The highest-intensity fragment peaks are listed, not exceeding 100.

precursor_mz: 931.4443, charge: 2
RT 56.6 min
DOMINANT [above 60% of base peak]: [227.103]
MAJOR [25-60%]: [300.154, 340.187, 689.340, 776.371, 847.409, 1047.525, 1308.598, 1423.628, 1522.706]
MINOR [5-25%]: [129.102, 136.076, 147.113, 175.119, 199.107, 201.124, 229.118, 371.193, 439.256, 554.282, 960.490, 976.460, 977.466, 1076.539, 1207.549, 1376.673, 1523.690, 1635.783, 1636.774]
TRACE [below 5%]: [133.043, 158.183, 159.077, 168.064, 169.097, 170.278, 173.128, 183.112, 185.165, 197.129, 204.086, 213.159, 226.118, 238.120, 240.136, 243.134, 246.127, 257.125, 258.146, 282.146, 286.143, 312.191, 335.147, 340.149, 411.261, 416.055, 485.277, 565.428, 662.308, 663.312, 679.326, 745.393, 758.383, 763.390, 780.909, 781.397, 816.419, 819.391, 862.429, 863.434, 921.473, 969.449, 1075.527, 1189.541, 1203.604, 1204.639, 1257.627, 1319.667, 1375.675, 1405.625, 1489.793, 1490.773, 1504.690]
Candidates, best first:
1. PEIVDTC[+57.0215]SLASPASVC[+57.0215]R - almost certain, 99%
Modifications: carbamidomethylation on C7 and carbamidomethylation on C16 | Formula: C76H128N22O28S2 | Bond coverage: 12 of 16 | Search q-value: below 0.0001 | Protein match: Leukotriene A-4 hydrolase (LTA4H, P09960) | Location: 2-18 | Species: Homo sapiens | Observed mass: 1860.874 Da | Residues whose order the peaks leave open: P1-E2, P12-V15
Annotation: {"imm C(cam)": 133.043, "AS internal": 159.077, "PA internal": 169.097, "SL-CO internal": 173.128, "y1": 175.119, "SL-H2O internal": 183.112, "IV-CO internal": 185.165, "a2": 199.107, "SL internal": 201.124, "IV internal": 213.159, "b2": 227.103, "ASV-H2O internal": 240.136, "EI internal": 243.134, "ASV internal": 258.146, "a3": 312.191, "y2": 335.147, "b3": 340.187, "a4": 411.261, "b4": 439.256, "b5": 554.282, "y6": 689.340, "y7": 776.371, "y8": 847.409, "y9": 960.490, "y10": 1047.525, "y11-H2O": 1189.541, "y11": 1207.549, "y12": 1308.598, "y13-H2O": 1405.625, "y13": 1423.628, "y14-H2O": 1504.690, "y14": 1522.706, "y15": 1635.783, "y15 isotope": 1636.774}

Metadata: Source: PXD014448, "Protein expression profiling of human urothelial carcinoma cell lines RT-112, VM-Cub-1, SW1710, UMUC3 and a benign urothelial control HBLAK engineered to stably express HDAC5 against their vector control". In terms of species, the sample is from Homo sapiens. Experimental condition: strain: UM-UC-3; material: cultured cells; genotype: empty vector control; health: urothelial carcinoma; medium: DMEM GlutaMAX with 10% fetal calf serum. Protease for the digest: trypsin. Fragmentation was carried out by HCD, with Q Exactive as the instrument.